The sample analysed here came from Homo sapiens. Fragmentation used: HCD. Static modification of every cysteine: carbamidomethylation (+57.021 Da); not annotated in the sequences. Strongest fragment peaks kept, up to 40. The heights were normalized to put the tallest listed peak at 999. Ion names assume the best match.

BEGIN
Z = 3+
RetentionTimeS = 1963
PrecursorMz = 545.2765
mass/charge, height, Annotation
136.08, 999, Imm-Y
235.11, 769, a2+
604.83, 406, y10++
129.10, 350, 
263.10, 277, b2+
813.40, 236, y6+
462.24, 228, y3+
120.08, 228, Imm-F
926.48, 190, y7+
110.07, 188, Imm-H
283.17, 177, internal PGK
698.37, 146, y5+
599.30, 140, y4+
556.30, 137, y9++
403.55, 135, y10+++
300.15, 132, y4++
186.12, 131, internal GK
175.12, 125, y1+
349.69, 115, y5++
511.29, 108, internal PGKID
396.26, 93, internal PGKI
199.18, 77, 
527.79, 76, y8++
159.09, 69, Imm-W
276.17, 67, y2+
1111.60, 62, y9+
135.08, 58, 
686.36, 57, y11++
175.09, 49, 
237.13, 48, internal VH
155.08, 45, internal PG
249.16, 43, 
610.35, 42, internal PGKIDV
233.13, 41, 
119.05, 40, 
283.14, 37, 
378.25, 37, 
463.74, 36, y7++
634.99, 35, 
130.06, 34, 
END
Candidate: DFYPGKIDVHWTR, probability 99%
Modified residues: none
Molecular formula: C77H108N20O20
Monoisotopic mass: 1632.8049 Da
Matched intensity: 87%